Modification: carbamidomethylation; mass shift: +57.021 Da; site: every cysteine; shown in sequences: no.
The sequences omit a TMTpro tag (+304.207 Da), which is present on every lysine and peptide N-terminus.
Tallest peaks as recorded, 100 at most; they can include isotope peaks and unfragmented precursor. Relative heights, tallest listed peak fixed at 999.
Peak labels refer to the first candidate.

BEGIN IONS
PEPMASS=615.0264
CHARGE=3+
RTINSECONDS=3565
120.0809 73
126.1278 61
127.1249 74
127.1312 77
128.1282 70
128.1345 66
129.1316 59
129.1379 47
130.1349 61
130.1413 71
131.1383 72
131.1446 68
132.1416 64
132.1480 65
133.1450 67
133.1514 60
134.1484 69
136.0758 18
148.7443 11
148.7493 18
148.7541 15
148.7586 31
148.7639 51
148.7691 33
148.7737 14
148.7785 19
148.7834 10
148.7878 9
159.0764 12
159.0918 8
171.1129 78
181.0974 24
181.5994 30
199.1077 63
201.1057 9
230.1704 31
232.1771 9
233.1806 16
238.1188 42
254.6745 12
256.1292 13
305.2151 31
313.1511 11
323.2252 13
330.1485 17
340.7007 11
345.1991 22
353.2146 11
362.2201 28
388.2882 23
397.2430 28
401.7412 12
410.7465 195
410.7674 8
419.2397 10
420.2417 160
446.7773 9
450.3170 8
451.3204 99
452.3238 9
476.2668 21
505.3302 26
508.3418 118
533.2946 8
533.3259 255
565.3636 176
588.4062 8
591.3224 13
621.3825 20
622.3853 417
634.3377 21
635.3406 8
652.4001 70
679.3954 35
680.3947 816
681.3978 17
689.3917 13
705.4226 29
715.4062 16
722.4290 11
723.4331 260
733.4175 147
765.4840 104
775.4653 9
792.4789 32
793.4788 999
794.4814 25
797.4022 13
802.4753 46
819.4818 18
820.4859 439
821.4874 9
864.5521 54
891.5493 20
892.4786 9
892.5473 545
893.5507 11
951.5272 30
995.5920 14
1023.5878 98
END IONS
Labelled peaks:
ion	m/z
y1	451.3204
y2	508.3418
y2++	254.6745
y3	565.3636
y4	622.3853
y5	723.4331
y5++	362.2201
y6	820.4859
y6++	410.7465
y7	951.5272
y7++	476.2668
b1	420.2417
b2	533.3259
b3	680.3947
b4	793.4788
b5	892.5473
b6	1023.5878
y5-H2O	705.4226
y5-H2O++	353.2146
y6-H2O	802.4753
y6-H2O++	401.7412
b4-H2O	775.4653
a2	505.3302
a3	652.4001
a4	765.4840
a5	864.5521
a6	995.5920
internal-TG	159.0764
internal-PT-CO	171.1129
internal-PT-H2O	181.0974
internal-PT	199.1077
internal-PTG-H2O	238.1188
internal-PTG	256.1292
internal-PTGG	313.1511
internal-MPT	330.1485
immonium F	120.0809
intact tag	305.2151
reporter	126.1278
reporter	127.1249
reporter	127.1312
reporter	128.1282
reporter	128.1345
reporter	129.1316
reporter	129.1379
reporter	130.1349
reporter	130.1413
reporter	131.1383
reporter	131.1446
reporter	132.1416
reporter	132.1480
reporter	133.1450
reporter	133.1514
reporter	134.1484
y1 M+1	452.3238
b3 M+1	681.3978
b4 M+1	794.4814
y6 M+1	821.4874
b5 M+1	893.5507
Sequences that fit:
1. DIFLVMPTGGGK (0.99)
PTMs: only the fixed ones; Molecular formula: C72[13C]14H141N15[15N]4O22S; Theoretical neutral mass: 1842.0570 Da; Share of listed intensity explained: 88%; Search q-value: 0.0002; Source protein: ATP-dependent DNA helicase Q1 (Recql, Q9Z129); Residues: 108-119; Protein's organism: Mus musculus; Stretches of unproven order: none

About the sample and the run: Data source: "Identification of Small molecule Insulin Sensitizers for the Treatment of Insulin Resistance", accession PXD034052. Sample species: Mus musculus. Recorded for this sample: multiplex: pooled TMTpro-16plex channels of mixed experimental conditions. The digestion used trypsin. Spectra were acquired by HCD fragmentation; the instrument was Orbitrap Eclipse.